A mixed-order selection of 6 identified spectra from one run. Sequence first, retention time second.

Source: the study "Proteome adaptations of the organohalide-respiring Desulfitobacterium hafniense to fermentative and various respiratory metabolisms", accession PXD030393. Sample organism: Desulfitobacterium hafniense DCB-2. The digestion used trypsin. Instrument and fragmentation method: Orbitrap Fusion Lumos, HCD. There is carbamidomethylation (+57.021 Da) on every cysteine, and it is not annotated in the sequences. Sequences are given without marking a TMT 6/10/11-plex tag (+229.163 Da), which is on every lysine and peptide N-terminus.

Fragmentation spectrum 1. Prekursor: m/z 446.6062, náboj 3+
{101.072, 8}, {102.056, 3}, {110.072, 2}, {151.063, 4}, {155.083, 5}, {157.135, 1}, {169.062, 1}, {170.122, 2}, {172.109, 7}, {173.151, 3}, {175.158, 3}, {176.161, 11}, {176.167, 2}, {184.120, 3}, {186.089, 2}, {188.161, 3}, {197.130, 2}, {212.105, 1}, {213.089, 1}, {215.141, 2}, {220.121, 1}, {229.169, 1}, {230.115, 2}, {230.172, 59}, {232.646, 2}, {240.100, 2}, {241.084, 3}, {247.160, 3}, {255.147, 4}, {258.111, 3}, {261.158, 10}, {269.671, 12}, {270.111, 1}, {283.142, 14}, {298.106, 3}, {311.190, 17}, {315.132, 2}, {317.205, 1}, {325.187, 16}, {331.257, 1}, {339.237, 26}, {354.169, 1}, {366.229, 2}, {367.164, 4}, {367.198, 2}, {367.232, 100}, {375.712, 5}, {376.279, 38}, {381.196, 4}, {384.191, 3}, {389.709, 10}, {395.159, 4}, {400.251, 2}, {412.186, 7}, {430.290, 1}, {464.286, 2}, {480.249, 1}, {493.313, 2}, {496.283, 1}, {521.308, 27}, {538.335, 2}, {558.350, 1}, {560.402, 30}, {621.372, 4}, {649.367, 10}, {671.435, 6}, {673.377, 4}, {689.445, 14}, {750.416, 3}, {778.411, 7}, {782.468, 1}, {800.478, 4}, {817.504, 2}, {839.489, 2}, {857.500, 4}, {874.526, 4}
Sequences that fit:
  HPGQELAK, 99%
Annotated peaks: Imm-Q at 101.072, Imm-E at 102.056, Imm-H at 110.072, int(PG) at 155.083, b1²⁺ at 184.120, int(GQ) at 186.089, int(QE-CO) at 230.115, intact tag at 230.172, b2²⁺ at 232.646, int(QE-H2O) at 240.100, int(QE) at 258.111, b3²⁺ at 261.158, int(PGQ) at 283.142, int(GQE) at 315.132, b4²⁺ at 325.187, a1 at 339.237, b1 at 367.232, y1 at 376.279, b5-NH3²⁺ at 381.196, b5²⁺ at 389.709, y5-H2O²⁺ at 400.251, int(PGQE) at 412.186, y2-NH3 at 430.290, b2 at 464.286, a3 at 493.313, b3 at 521.308, y3 at 560.402, a4 at 621.372, b4 at 649.367, y4-H2O at 671.435, y4 at 689.445, a5 at 750.416, b5 at 778.411, y5-NH3 at 800.478, y5 at 817.504, y6-NH3 at 857.500, y6 at 874.526
tR = 53.4 min

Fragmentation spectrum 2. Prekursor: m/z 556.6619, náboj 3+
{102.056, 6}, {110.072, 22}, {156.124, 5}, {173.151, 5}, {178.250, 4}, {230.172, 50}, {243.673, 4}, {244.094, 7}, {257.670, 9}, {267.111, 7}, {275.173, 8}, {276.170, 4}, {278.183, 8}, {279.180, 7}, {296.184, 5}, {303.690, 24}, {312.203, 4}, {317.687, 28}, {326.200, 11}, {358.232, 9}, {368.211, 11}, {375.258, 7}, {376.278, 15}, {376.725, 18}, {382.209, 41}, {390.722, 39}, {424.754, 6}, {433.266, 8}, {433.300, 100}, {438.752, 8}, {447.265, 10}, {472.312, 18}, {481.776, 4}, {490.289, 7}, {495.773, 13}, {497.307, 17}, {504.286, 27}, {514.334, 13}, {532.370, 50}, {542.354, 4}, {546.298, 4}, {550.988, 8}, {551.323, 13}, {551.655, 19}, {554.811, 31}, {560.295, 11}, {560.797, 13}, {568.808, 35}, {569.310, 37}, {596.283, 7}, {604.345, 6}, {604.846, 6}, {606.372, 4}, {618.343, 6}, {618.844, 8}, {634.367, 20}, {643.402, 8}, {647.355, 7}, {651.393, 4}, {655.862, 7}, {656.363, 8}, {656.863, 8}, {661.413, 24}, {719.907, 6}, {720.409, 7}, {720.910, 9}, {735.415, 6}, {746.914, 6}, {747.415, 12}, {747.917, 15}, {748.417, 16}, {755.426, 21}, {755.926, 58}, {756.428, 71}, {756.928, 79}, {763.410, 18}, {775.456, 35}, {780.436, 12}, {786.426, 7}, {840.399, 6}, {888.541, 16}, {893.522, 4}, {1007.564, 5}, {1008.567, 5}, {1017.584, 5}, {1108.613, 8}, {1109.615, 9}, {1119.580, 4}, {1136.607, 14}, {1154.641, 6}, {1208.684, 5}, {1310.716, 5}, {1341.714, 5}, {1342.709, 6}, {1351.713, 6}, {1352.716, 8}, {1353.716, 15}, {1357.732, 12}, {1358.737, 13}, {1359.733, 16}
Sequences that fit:
  QRHEINEVGK, 99%
Annotated peaks: Imm-E at 102.056, Imm-H at 110.072, intact tag at 230.172, int(NE) at 244.094, b2²⁺ at 257.670, int(HE) at 267.111, b3-NH3²⁺ at 317.687, b3²⁺ at 326.200, b1 at 358.232, y1 at 376.278, b4-NH3²⁺ at 382.209, b4²⁺ at 390.722, y2 at 433.300, b5-NH3²⁺ at 438.752, b5²⁺ at 447.265, b6-NH3²⁺ at 495.773, b2-NH3 at 497.307, b6²⁺ at 504.286, b2 at 514.334, y3 at 532.370, precursor-NH3³⁺ at 550.988, precursor-NH3³⁺ iso1 at 551.323, precursor-NH3³⁺ iso2 at 551.655, b7-NH3²⁺ at 560.295, b7-NH3²⁺ iso1 at 560.797, b7²⁺ at 568.808, y8-NH3²⁺ at 569.310, b8²⁺ at 618.343, b8²⁺ iso1 at 618.844, b3-NH3 at 634.367, y4-H2O at 643.402, b3 at 651.393, y4 at 661.413, b4-NH3 at 763.410, y5 at 775.456, b4 at 780.436, y6 at 888.541, b5 at 893.522, b6 at 1007.564, b6 iso1 at 1008.567, y7 at 1017.584, a7 at 1108.613, a7 iso1 at 1109.615, b7-NH3 at 1119.580, b7 at 1136.607, y8 at 1154.641
tR = 47.7 min

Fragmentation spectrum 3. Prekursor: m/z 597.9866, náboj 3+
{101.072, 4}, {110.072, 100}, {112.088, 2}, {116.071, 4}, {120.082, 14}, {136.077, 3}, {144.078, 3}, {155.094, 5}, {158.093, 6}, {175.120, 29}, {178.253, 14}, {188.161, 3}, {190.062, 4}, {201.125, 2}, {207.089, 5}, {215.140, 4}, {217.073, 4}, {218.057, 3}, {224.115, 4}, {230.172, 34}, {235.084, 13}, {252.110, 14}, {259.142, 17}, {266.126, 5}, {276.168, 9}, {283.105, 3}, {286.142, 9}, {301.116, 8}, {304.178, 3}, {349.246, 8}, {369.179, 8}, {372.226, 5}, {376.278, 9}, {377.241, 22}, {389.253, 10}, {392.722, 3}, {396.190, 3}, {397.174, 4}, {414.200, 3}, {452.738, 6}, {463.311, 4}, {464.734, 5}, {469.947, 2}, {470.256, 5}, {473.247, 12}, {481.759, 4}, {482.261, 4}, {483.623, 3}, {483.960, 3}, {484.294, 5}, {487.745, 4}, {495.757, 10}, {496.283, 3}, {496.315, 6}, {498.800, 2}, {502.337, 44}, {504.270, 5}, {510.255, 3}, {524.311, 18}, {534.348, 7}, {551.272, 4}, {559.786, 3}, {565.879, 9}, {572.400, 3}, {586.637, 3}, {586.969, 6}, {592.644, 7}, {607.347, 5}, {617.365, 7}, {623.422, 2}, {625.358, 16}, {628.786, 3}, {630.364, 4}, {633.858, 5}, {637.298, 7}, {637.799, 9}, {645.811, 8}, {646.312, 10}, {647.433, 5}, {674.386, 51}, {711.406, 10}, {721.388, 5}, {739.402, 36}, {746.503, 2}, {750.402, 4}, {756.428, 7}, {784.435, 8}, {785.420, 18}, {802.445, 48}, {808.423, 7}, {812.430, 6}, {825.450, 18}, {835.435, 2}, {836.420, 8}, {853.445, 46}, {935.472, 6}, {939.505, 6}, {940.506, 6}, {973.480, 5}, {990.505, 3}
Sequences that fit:
  FFTNNHQGDIITR, 99%
Annotated peaks: Imm-Q at 101.072, Imm-H at 110.072, Imm-R-NH3 at 112.088, Imm-F at 120.082, y1-NH3 at 158.093, y1 at 175.120, int(IT) at 215.140, int(NH-CO) at 224.115, intact tag at 230.172, int(NH) at 252.110, y2-NH3 at 259.142, int(HQ) at 266.126, y2 at 276.168, int(GDI) at 286.142, int(QGD) at 301.116, a1 at 349.246, y3-NH3 at 372.226, b1 at 377.241, y3 at 389.253, y7-H2O²⁺ at 392.722, int(QGDI) at 414.200, y8²⁺ at 470.256, b6²⁺ at 495.757, a2 at 496.315, y4 at 502.337, b2 at 524.311, b7-NH3²⁺ at 551.272, b7²⁺ at 559.786, b3-H2O at 607.347, y5 at 617.365, b3 at 625.358, b9-NH3²⁺ at 637.298, b9-NH3²⁺ iso1 at 637.799, b9²⁺ at 645.811, b9²⁺ iso1 at 646.312, y6 at 674.386, a4 at 711.406, b4-H2O at 721.388, b4 at 739.402, y7-H2O at 784.435, y7-NH3 at 785.420, y7 at 802.445, a5 at 825.450, b5-H2O at 835.435, b5-NH3 at 836.420, b5 at 853.445, y8 at 939.505, y8 iso1 at 940.506, b6-NH3 at 973.480, b6 at 990.505
tR = 78.4 min

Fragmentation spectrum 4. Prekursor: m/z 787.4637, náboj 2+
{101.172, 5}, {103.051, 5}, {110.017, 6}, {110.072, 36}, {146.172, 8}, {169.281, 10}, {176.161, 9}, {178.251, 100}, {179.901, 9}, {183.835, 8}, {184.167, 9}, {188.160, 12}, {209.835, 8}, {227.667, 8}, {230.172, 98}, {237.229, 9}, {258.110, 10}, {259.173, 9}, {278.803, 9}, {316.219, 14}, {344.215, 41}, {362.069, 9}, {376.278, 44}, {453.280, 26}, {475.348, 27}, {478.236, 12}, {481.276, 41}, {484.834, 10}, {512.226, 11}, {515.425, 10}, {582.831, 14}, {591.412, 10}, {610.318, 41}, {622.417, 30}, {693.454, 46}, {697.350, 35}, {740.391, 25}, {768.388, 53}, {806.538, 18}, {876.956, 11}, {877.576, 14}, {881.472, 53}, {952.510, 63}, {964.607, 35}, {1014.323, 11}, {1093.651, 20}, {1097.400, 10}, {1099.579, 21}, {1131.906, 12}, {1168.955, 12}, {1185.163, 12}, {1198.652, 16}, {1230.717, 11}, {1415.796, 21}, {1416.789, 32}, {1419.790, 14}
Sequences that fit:
  NHESAIAFVK, 99%
Annotated peaks: Imm-H at 110.072, intact tag at 230.172, a1 at 316.219, b1 at 344.215, y1 at 376.278, a2 at 453.280, y2 at 475.348, b2 at 481.276, b3 at 610.318, y3 at 622.417, y4 at 693.454, b4 at 697.350, a5 at 740.391, b5 at 768.388, y5 at 806.538, y6 at 877.576, b6 at 881.472, b7 at 952.510, y7 at 964.607, y8 at 1093.651, b8 at 1099.579, b9 at 1198.652, y9 at 1230.717
tR = 74.1 min

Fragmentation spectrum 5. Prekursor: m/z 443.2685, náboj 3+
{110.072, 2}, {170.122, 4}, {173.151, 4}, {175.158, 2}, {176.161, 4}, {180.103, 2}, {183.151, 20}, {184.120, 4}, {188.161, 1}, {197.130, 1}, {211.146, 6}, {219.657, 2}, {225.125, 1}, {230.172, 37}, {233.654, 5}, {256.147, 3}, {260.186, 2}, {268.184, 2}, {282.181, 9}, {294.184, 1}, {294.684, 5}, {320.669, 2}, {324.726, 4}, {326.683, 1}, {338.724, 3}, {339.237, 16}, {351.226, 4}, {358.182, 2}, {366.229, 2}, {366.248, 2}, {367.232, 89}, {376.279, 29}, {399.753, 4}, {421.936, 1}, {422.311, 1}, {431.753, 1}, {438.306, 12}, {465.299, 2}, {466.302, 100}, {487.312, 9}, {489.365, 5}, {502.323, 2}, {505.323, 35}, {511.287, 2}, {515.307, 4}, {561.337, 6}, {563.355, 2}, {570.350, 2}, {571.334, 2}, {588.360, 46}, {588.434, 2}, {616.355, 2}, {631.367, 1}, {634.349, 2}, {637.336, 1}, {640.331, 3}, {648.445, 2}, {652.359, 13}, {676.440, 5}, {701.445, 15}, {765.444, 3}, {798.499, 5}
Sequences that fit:
  HVPLM[+15.9949]EK, 99%
Annotated peaks: Imm-H at 110.072, int(PL-CO) at 183.151, b1²⁺ at 184.120, int(VP) at 197.130, int(PL) at 211.146, intact tag at 230.172, b2²⁺ at 233.654, b3²⁺ at 282.181, y3-CH4SO²⁺ at 294.684, y3²⁺ at 326.683, b4²⁺ at 338.724, a1 at 339.237, int(PLM[+15.9949]) at 358.182, b1 at 367.232, y1 at 376.279, y5-CH4SO²⁺ at 399.753, precursor-CH4SO³⁺ at 421.936, y5²⁺ at 431.753, a2 at 438.306, b2 at 466.302, y2-H2O at 487.312, y2 at 505.323, b3 at 563.355, y3-CH4SO at 588.360, y3-H2O at 634.349, a4 at 648.445, y3 at 652.359, b4 at 676.440, y4-CH4SO at 701.445, y4 at 765.444, y5-CH4SO at 798.499
tR = 60.2 min

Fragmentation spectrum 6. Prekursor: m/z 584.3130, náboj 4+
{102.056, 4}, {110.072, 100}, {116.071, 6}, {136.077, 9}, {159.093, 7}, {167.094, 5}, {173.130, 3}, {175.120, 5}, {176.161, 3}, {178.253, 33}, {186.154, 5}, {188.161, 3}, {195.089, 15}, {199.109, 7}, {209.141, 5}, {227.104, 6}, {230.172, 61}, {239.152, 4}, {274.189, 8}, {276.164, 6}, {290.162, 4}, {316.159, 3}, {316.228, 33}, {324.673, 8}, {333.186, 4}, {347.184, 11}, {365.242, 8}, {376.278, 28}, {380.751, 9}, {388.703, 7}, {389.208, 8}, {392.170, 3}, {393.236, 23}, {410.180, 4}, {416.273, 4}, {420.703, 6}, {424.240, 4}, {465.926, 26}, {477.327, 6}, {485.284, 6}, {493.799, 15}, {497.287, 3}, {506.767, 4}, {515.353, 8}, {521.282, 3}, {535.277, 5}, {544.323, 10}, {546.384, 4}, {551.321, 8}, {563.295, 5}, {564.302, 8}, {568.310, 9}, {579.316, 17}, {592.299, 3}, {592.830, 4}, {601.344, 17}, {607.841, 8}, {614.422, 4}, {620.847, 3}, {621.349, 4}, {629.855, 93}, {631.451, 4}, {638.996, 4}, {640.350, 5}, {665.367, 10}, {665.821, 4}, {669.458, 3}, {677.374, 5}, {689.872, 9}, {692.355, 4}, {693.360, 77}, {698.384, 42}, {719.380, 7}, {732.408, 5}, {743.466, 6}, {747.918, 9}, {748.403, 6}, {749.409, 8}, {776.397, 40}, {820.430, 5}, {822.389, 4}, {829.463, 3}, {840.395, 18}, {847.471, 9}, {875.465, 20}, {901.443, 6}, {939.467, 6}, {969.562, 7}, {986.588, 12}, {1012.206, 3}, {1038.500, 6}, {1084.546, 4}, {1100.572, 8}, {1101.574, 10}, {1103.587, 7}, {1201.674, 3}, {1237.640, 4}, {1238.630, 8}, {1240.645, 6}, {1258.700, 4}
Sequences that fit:
  YWNM[+15.9949]VHGNTPEEVRK, 99%
Annotated peaks: Imm-E at 102.056, Imm-H at 110.072, Imm-Y at 136.077, Imm-W at 159.093, int(HG-CO) at 167.094, int(HG) at 195.089, int(TP) at 199.109, int(PE) at 227.104, intact tag at 230.172, y3²⁺ at 316.228, a1 at 365.242, y1 at 376.278, y4²⁺ at 380.751, b1 at 393.236, int(HGNT) at 410.180, y10³⁺ at 465.926, y6-NH3²⁺ at 485.284, y6²⁺ at 493.799, y2-NH3 at 515.353, y7²⁺ at 544.323, a2 at 551.321, precursor-CH4SO⁴⁺ at 568.310, b2 at 579.316, y8-NH3²⁺ at 592.830, y8²⁺ at 601.344, y3-NH3 at 614.422, y9-H2O²⁺ at 620.847, y9-H2O²⁺ iso1 at 621.349, y9²⁺ at 629.855, y3 at 631.451, a3 at 665.367, b9-H2O²⁺ at 665.821, y10-NH3²⁺ at 689.872, b3 at 693.360, y10²⁺ at 698.384, y4-NH3 at 743.466, y11²⁺ at 747.918, b4-CH4SO at 776.397, b4-H2O at 822.389, b4 at 840.395, b5-CH4SO at 875.465, b5 at 939.467, y6-NH3 at 969.562, y6 at 986.588, y8 at 1201.674, y9 at 1258.700
tR = 67.1 min